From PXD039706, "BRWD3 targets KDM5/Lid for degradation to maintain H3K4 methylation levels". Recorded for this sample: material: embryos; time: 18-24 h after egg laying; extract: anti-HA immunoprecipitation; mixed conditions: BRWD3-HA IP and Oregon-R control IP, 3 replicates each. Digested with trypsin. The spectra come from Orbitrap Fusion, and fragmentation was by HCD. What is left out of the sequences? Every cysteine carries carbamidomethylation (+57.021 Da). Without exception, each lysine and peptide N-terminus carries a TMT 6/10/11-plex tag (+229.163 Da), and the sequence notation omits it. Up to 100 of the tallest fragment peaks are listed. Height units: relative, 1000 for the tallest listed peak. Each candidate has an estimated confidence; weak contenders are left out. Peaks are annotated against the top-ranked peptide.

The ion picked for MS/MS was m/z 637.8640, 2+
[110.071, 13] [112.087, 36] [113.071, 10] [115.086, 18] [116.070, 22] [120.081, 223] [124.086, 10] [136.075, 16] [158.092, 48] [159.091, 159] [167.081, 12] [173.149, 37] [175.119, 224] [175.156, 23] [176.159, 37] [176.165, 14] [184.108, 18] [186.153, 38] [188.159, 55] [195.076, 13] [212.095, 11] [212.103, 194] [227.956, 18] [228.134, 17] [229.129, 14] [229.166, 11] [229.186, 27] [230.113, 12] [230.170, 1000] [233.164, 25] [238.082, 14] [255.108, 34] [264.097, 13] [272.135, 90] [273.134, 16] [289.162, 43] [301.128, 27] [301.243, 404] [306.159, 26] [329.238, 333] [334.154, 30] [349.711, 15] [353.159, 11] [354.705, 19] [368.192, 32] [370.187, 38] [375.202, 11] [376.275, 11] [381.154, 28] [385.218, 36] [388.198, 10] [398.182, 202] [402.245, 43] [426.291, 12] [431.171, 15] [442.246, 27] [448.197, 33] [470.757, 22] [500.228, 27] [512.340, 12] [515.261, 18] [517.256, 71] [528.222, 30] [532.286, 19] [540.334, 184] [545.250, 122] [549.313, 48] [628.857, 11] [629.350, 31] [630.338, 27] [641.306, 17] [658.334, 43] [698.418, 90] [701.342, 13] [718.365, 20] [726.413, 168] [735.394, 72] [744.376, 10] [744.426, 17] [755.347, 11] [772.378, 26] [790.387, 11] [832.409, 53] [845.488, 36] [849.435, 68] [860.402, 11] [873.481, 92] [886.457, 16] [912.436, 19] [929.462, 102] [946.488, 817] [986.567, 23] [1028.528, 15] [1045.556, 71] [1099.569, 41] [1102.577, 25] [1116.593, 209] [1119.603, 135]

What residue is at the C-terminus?
That is arginine (R).

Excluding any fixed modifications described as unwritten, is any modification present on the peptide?
None.

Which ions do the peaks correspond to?
y1 175.12, y2 289.16, y3 402.25, y4 549.31, y5 735.39, y6 849.44, y7 946.49, b1 329.24, b2 426.29, b3 540.33, b4 726.41, b5 873.48, b6 986.57, y1-NH3 158.09, y2-NH3 272.14, y3-NH3 385.22, y4-NH3 532.29, y5-NH3 718.37, y6-NH3 832.41, y7-NH3 929.46, a1 301.24, a3 512.34, a4 698.42, a5 845.49, p-H2O^2+ 628.86, p-NH3^2+ 629.35, internal PN-CO 184.11, internal PN 212.10, internal LN 228.13, internal NW-CO 273.13, internal NW 301.13, internal WF-CO 306.16, internal WF 334.15, internal FLN 375.20, internal PNW 398.18, internal NWF 448.20, internal PNWF 545.25, internal PNWFL 658.33, internal PNWFLN 772.38, Imm-R-NH3 112.09, Imm-F 120.08, Imm-W 159.09, tag ion 230.17

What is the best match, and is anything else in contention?
VPNWFLNR (confidence 0.99)

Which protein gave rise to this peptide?
Small ribosomal subunit protein uS13 (RpS18, P41094), residues 79 to 86 (other genes whose proteins hold it: 1).